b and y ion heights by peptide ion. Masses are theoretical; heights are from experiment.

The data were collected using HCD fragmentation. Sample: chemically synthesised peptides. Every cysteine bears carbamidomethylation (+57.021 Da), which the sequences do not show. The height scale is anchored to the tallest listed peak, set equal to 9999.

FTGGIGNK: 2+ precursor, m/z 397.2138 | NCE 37
147.113 (7280) "y1"
216.134 (1189) "y4^2+"
261.156 (5004) "y2"
318.177 (9999) "y3"
431.261 (995) "y4"
488.283 (2095) "y5"
545.304 (5917) "y6"
646.352 (3205) "y7"

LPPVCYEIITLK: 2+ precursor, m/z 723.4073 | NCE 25
147.113 (141) "y1"
211.144 (2239) "b2"
260.197 (126) "y2"
308.197 (187) "b3"
361.245 (236) "y3"
407.265 (249) "b4"
474.329 (112) "y4"
520.278 (19) "y8^2+"
567.296 (135) "b5"
569.812 (20) "y9^2+"
587.413 (84) "y5"
618.339 (2269) "y10^2+"
666.865 (9999) "y11^2+"
716.455 (100) "y6"
730.359 (48) "b6"
859.402 (89) "b7"
879.519 (193) "y7"
972.486 (119) "b8"
1039.549 (525) "y8"
1085.570 (104) "b9"
1138.618 (187) "y9"
1186.618 (62) "b10"
1235.670 (3955) "y10"
1299.702 (23) "b11"
1332.723 (65) "y11"

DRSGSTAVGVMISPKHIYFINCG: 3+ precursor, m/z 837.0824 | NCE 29
236.070 (9193) "y2"
350.113 (7558) "y3"
416.201 (2136) "b9^2+"
465.736 (2568) "b10^2+"
531.256 (2467) "b11^2+"
631.314 (1720) "b13^2+"
675.306 (2927) "b7"
743.888 (1514) "b15^2+"
774.374 (3137) "b8"
812.417 (6694) "b16^2+"
831.396 (9999) "b9"
868.959 (6557) "b17^2+"
930.464 (7226) "b10"
950.491 (5136) "b18^2+"
1024.025 (6166) "b19^2+"
1061.504 (5170) "b11"
1080.567 (8700) "b20^2+"
1137.589 (5375) "b21^2+"
1174.589 (2403) "b12"

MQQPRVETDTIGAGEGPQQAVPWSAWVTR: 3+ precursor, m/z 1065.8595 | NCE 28
175.119 (466) "y1"
260.106 (411) "b2"
276.167 (469) "y2"
375.235 (394) "y3"
388.165 (213) "b3"
485.218 (91) "b4"
501.761 (640) "y8^2+"
561.314 (565) "y4"
593.780 (118) "b10^2+"
632.352 (403) "y5"
641.319 (193) "b5"
714.351 (121) "b13^2+"
719.383 (846) "y6"
740.387 (117) "b6"
742.862 (119) "b14^2+"
763.399 (242) "y13^2+"
807.383 (98) "b15^2+"
835.894 (90) "b16^2+"
869.430 (289) "b7"
884.420 (109) "b17^2+"
905.463 (529) "y7"
948.449 (181) "b18^2+"
948.971 (79) "y18^2+"
970.477 (171) "b8"
1002.516 (9999) "y8"
1005.513 (161) "y19^2+"
1012.479 (252) "b19^2+"
1047.997 (525) "b20^2+"
1085.504 (687) "b9"
1097.531 (159) "b21^2+"
1101.584 (1588) "y9"
1172.621 (1117) "y10"
1186.552 (456) "b10"
1282.614 (89) "b24^2+"
1299.636 (923) "b11"
1300.680 (892) "y11"
1356.658 (408) "b12"
1427.695 (784) "b13"
1468.736 (103) "y27^2+"
1484.716 (270) "b14"
1525.791 (286) "y13"
1582.812 (301) "y14"
1613.759 (921) "b15"
1670.780 (484) "b16"
1768.877 (89) "y16"

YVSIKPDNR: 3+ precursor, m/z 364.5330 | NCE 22
175.119 (65) "y1"
251.124 (171) "y4^2+"
263.139 (934) "b2"
289.162 (1388) "y2"
296.179 (7) "b5^2+"
315.172 (1753) "y5^2+"
350.171 (68) "b3"
371.714 (296) "y6^2+"
404.189 (90) "y3"
415.230 (9999) "y7^2+"
464.764 (3105) "y8^2+"
501.242 (3088) "y4"
629.337 (794) "y5"
742.421 (50) "y6"
829.453 (14) "y7"

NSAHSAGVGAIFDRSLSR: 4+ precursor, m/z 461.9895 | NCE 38
175.119 (3669) "y1"
202.082 (498) "b2"
262.151 (733) "y2"
309.688 (5395) "y5^2+"
367.201 (1007) "y6^2+"
375.235 (532) "y3"
410.178 (790) "b4"
440.735 (7948) "y7^2+"
462.267 (3476) "y4"
497.210 (355) "b5"
497.277 (4948) "y8^2+"
524.946 (99) "y15^3+"
532.796 (2147) "y9^2+"
561.307 (9999) "y10^2+"
568.247 (352) "b6"
610.841 (331) "y11^2+"
618.368 (364) "y5"
625.269 (1627) "b7"
639.352 (1356) "y12^2+"
674.870 (1019) "y13^2+"
718.386 (2514) "y14^2+"
781.359 (158) "b9"
822.434 (381) "y16^2+"

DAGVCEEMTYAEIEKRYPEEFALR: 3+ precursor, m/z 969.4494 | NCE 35
175.119 (2442) "y1"
187.071 (3757) "b2"
244.093 (9999) "b3"
288.203 (192) "y2"
343.161 (1650) "b4"
359.240 (192) "y3"
503.192 (244) "b5"
506.309 (1093) "y4"
590.809 (122) "y9^2+"
632.234 (106) "b6"
635.351 (715) "y5"
654.857 (1538) "y10^2+"
719.378 (406) "y11^2+"
761.277 (99) "b7"
764.394 (64) "y6"
775.920 (819) "y12^2+"
840.441 (383) "y13^2+"
861.446 (634) "y7"
875.960 (942) "y14^2+"
957.491 (1037) "y15^2+"
1008.015 (1383) "y16^2+"
1024.510 (407) "y8"
1073.536 (1163) "y17^2+"
1202.578 (950) "y19^2+"
1282.593 (1188) "y20^2+"
1332.128 (81) "y21^2+"
1360.638 (64) "y22^2+"

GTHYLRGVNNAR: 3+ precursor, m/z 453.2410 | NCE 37
159.076 (565) "b2"
175.119 (2632) "y1"
296.135 (712) "b3"
360.199 (471) "y3"
393.720 (567) "y7^2+"
450.262 (2378) "y8^2+"
474.242 (1058) "y4"
531.794 (9999) "y9^2+"
592.302 (406) "b11^2+"
600.323 (2968) "y10^2+"
630.332 (1452) "y6"

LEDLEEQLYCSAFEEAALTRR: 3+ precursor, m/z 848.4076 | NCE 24
175.119 (1014) "y1"
243.134 (4633) "b2"
358.161 (7787) "b3"
471.245 (1826) "b4"
600.288 (1634) "b5"
705.843 (2049) "y12^2+"
729.330 (1570) "b6"
787.375 (7616) "y13^2+"
843.917 (5053) "y14^2+"
907.946 (5449) "y15^2+"
970.473 (716) "b8"
972.468 (9999) "y16^2+"
1036.989 (7983) "y17^2+"
1093.531 (2367) "y18^2+"
1151.044 (7758) "y19^2+"
1215.566 (940) "y20^2+"

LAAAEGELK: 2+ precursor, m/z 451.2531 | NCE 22
147.113 (248) "y1"
185.128 (9999) "b2"
256.166 (1947) "b3"
260.197 (657) "y2"
288.155 (20) "y5^2+"
323.674 (46) "y6^2+"
327.203 (491) "b4"
359.193 (1174) "y7^2+"
389.239 (46) "y3"
394.711 (453) "y8^2+"
446.261 (1052) "y4"
456.245 (217) "b5"
513.267 (27) "b6"
575.304 (1348) "y5"
642.309 (126) "b7"
646.341 (2168) "y6"
717.378 (9540) "y7"
755.393 (52) "b8"
788.415 (2688) "y8"

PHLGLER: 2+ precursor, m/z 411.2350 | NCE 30
175.119 (1633) "y1"
235.119 (7807) "b2"
304.162 (146) "y2"
348.203 (539) "b3"
362.709 (9999) "y6^2+"
405.224 (81) "b4"
417.246 (202) "y3"
474.267 (5663) "y4"
518.309 (117) "b5"
587.351 (9691) "y5"
724.410 (1991) "y6"

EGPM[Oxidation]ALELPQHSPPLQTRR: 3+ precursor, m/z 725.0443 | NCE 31
175.119 (1896) "y1"
187.071 (309) "b2"
284.124 (422) "b3"
385.735 (301) "y6^2+"
431.159 (275) "b4"
434.262 (2734) "y7^2+"
477.778 (1775) "y8^2+"
502.197 (363) "b5"
546.307 (1111) "y9^2+"
610.336 (443) "y10^2+"
658.863 (7773) "y11^2+"
715.405 (5302) "y12^2+"
779.926 (9999) "y13^2+"
836.468 (9198) "y14^2+"
867.516 (787) "y7"
871.433 (256) "b16^2+"
871.987 (8920) "y15^2+"
945.504 (1150) "y16^2+"